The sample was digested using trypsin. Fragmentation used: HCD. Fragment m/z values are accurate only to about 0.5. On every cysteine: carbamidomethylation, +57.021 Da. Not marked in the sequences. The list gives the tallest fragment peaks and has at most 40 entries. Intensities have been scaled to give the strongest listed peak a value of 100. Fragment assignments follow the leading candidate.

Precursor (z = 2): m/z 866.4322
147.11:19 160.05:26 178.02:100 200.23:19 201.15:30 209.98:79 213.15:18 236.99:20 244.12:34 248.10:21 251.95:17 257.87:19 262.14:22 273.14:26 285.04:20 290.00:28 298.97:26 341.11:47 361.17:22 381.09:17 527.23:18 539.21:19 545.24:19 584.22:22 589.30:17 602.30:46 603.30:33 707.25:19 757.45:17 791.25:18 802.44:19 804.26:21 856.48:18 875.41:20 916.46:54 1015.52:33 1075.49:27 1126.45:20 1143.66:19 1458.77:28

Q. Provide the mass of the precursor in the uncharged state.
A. Computed: 1730.850 Da. Method: (m/z − 1.00728) × 2.

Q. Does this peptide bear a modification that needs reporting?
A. No modification to report.

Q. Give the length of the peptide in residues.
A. Its length is 16 residues.

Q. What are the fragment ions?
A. 147.11 y1 | 201.15 a2 | 248.10 y2 | 361.17 y3 | 527.23 y5-H2O | 545.24 y5 | 584.22 y6-H2O | 589.30 b5 | 602.30 y6 | 802.44 y8 | 916.46 y9 | 1015.52 y10 | 1143.66 y11

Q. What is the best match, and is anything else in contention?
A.
  DICEAQVNSLGPSITK: 99%

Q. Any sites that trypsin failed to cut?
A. Count: 0.